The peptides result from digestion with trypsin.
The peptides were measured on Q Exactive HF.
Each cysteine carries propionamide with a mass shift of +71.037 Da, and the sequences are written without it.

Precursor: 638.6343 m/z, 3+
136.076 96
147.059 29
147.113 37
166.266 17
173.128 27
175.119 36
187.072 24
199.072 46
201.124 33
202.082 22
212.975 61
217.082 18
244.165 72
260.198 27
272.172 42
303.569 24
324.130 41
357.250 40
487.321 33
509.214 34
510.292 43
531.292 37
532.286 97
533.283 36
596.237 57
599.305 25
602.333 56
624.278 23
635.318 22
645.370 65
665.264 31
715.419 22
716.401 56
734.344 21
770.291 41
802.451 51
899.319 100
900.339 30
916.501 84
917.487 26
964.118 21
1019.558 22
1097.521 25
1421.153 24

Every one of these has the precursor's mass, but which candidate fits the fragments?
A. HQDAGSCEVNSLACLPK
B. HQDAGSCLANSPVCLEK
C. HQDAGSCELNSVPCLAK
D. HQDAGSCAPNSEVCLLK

Option A: HQDAGSCEVNSLACLPK. Matched b and y ions stand at 12 for A, 4 for B, 6 for C and 5 for D.

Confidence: 99%
Peak identities:
y1: 147.11
y2: 244.17
y3: 357.25
y4: 531.29
y5: 602.33
y6: 715.42
y7: 802.45
y8: 916.50
b5: 509.21
b6: 596.24
b7: 770.29
b8: 899.32